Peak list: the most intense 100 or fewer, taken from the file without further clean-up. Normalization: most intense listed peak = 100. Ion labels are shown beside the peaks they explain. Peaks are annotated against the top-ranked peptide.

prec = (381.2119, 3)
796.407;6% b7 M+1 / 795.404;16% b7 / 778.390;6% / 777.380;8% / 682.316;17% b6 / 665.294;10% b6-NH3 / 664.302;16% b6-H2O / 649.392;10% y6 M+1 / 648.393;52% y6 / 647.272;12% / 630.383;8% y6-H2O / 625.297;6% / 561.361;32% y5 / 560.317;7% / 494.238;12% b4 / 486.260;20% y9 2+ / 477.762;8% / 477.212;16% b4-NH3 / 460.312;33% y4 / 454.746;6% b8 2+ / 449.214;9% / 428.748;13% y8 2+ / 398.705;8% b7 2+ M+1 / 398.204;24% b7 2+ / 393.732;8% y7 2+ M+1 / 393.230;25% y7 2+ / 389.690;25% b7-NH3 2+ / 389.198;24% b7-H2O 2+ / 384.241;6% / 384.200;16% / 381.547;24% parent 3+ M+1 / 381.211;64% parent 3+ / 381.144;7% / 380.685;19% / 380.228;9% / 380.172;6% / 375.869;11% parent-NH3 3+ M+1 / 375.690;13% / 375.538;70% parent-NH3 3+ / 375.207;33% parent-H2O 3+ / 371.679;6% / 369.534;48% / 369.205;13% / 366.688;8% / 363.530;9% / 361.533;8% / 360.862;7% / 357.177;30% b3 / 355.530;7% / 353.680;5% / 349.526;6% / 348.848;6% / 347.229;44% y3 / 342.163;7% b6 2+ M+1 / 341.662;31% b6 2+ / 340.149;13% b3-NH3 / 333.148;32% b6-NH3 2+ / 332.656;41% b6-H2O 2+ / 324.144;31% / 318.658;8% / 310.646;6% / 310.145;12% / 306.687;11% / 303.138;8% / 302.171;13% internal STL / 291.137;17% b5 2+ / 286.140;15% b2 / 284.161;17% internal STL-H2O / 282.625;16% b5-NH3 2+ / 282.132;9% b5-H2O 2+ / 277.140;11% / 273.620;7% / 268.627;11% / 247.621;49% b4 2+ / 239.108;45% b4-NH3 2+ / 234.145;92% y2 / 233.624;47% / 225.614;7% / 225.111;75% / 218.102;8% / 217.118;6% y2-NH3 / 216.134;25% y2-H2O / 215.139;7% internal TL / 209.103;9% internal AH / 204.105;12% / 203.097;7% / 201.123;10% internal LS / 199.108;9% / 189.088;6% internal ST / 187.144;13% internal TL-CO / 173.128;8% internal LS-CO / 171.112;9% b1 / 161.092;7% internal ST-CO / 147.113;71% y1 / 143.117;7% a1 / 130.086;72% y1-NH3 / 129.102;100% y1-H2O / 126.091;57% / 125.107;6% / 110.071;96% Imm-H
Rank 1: [Acetyl]-KDAHSTLLSK
Certainty: confident, 99%
Modified residues: acetylation on the N-terminus
Matched intensity: 72%
Backbone bonds with an ion: 9 of 9
Species: Homo sapiens

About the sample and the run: The sample was sourced from Homo sapiens. Protein cleavage by trypsin. How were the ions fragmented? By HCD.